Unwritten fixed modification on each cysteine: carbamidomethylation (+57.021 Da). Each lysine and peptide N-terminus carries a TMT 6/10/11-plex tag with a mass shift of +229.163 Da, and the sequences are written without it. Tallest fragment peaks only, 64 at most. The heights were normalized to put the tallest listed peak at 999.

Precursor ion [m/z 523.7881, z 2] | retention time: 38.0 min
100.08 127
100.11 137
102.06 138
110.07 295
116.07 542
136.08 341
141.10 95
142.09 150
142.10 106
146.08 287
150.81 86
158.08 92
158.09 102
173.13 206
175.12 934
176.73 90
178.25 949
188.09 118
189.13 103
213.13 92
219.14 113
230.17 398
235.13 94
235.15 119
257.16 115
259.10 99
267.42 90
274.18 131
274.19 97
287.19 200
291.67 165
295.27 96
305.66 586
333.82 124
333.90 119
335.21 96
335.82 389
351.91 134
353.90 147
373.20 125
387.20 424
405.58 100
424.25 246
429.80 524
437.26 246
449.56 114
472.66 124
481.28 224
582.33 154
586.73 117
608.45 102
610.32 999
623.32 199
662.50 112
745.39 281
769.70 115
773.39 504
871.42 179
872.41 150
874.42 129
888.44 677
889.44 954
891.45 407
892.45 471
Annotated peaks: {"175.12": "y1 +R", "274.19": "y2 +V", "437.26": "y3 +Y", "623.32": "y5 +GE", "287.19": "b1 +G", "424.25": "b2 +H", "481.28": "b3 +G", "610.32": "b4 +E", "305.66": "b4^2", "773.39": "b5 +Y", "387.20": "b5^2", "158.09": "y1-17", "257.16": "y2-17", "582.33": "a4", "745.39": "a5", "102.06": "imm(E)", "110.07": "imm(H)", "136.08": "imm(Y)", "230.17": "whole tag"}
Proposed peptide: GHGEYVR
Est. probability: 98%
Other candidates: none
PTMs: only the fixed ones; Formula: C43[13C]4H72N13[15N]O13; Mass error: +10.4 ppm; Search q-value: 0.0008; Protein: allantoinase (Dhaf_1178, B8G121); Organism: Desulfitobacterium hafniense; Precursor neutral mass: 1045.562 Da; Order taken from the database: none

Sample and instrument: Taxonomy: Desulfitobacterium hafniense DCB-2. Proteolysis: trypsin. The spectra come from Orbitrap Fusion Lumos, and fragmentation was by HCD.